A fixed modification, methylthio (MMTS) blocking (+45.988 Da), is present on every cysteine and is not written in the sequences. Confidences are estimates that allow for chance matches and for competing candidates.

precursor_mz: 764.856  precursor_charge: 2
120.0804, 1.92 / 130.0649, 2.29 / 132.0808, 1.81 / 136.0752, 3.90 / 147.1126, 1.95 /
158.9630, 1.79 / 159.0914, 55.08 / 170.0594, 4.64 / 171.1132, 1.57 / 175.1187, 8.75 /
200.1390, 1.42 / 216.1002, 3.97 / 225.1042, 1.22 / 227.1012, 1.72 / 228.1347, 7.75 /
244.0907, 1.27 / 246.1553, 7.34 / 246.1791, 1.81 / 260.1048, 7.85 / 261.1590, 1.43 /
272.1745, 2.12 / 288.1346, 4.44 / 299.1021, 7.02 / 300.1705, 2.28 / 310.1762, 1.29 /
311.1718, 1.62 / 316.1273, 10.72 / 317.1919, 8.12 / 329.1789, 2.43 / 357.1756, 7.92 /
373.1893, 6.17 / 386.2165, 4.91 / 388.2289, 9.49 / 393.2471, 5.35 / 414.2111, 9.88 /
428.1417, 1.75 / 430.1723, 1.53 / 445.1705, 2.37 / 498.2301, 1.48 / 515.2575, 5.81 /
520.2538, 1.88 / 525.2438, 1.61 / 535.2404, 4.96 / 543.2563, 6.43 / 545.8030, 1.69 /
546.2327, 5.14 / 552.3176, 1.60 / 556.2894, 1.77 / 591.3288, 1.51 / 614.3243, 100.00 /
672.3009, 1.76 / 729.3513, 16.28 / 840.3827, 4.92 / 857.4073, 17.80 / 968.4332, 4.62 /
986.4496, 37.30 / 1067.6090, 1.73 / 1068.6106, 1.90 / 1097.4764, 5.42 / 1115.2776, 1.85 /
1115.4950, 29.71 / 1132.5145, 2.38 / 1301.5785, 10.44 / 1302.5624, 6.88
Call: GGIWEEQDPEAAAR (confidence 99%)
Modified residues: none; Chemical formula: C65H97N19O24; Share of listed intensity explained: 78%; Bonds covered: 10 of 13; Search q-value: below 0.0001; Taxon: Saccharomyces cerevisiae; Measured neutral mass: 1527.697 Da; Order not shown by the fragments: G1-I3, P9-E10
Explained peaks: 159.0914 imm W | 171.1132 internal GI | 175.1187 y1+ | 200.1390 a3+ | 227.1012 internal PE | 228.1347 b3+ | 244.0907 internal QD | 246.1553 y2+ | 288.1346 internal WE-CO | 300.1705 y3-NH3+ | 316.1273 internal WE | 317.1919 y3+ | 386.2165 a4+ | 388.2289 y4+ | 414.2111 b4+ | 445.1705 internal WEE | 515.2575 a5+ | 525.2438 b5-H2O+ | 543.2563 b5+ | 614.3243 y6+ | 672.3009 b6+ | 729.3513 y7+ | 840.3827 y8-NH3+ | 857.4073 y8+ | 968.4332 y9-H2O+ | 986.4496 y9+ | 1097.4764 y10-H2O+ | 1115.4950 y10+ | 1301.5785 y11+

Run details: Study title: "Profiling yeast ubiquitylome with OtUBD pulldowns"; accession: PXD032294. In terms of species, the sample is from Saccharomyces cerevisiae. Sample details: material: whole cell lysate, affinity pulldown eluate; medium: YPD; time: mid-exponential phase. Peptides were produced with trypsin as the protease. Tandem mass spectra were obtained on Q Exactive.